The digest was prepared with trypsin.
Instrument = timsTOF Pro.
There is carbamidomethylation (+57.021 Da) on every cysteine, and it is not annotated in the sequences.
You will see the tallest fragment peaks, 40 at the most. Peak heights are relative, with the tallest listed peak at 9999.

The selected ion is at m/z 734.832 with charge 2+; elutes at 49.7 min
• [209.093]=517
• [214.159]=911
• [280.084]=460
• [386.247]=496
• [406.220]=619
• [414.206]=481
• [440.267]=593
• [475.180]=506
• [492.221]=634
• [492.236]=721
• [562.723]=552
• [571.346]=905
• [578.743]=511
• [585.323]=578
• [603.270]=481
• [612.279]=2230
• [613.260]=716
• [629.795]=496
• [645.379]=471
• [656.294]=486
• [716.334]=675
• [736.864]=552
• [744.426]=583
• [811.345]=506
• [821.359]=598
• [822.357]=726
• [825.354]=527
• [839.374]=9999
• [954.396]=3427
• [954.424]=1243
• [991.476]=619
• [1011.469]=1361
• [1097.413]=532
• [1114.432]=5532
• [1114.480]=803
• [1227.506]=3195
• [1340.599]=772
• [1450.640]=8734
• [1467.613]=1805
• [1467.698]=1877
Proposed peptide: QLICDPSYAMDR
Certainty: confident, 99%
Molecular formula: C61H97N17O21S2
Matched intensity: 51%
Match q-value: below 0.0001
Precursor neutral mass: 1467.649 Da
Order not fixed by the main ion series: P6-Y8, A9-R12
Peak labels:
492.221 y4
839.374 y7
954.396 y8
1114.432 y9
1227.506 y10
1340.599 y11
821.359 y7-H2O
822.357 y7-NH3
1097.413 y9-NH3
612.279 b5-H2O
613.260 b5-NH3
214.159 a2